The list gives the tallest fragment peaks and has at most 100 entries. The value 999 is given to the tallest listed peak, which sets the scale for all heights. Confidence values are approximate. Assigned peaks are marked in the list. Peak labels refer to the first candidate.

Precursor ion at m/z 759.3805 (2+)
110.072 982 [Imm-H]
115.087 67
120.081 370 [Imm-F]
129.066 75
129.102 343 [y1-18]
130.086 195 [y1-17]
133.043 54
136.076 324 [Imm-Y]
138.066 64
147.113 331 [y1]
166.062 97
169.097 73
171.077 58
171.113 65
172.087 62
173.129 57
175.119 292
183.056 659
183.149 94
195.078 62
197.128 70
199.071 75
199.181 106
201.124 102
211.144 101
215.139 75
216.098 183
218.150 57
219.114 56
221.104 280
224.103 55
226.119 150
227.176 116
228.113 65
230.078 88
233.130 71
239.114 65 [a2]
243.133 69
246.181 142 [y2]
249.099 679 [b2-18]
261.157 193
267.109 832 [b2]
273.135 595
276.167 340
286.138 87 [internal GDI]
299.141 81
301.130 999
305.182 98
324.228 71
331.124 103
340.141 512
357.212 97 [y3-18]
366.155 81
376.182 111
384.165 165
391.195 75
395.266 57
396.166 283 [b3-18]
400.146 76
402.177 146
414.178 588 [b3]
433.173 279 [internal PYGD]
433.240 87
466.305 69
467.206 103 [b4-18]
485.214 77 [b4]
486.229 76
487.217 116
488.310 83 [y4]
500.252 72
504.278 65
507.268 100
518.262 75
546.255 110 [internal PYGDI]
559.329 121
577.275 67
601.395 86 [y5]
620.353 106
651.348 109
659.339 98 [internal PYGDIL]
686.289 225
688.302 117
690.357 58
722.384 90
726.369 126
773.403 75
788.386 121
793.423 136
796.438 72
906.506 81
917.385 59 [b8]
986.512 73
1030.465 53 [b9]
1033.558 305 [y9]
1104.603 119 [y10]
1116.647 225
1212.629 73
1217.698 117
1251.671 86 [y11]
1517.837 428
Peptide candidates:
* EHFAPYGDILEVK (0.90)
Formula: C71H104N16O21
Mass error: -6.4 ppm
Intensity explained: 40%
Cleavages seen: 7 of 12
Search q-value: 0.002

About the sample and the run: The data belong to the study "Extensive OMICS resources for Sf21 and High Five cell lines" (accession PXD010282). The study's record names Spodoptera frugiperda and Trichoplusia ni. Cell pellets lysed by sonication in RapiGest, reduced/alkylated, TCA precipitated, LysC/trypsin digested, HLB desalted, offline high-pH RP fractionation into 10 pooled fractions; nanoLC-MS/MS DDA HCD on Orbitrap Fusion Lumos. Recorded for this sample: strain: Sf21; material: cells; extract: tryptic peptides, high pH reversed-phase prefractionated; method: MaxQuant Andromeda peak list, HCD FTMS. Proteins were digested with trypsin. These are deconvoluted peaks, so an ion of higher charge, the precursor included, can appear at its 1+ m/z.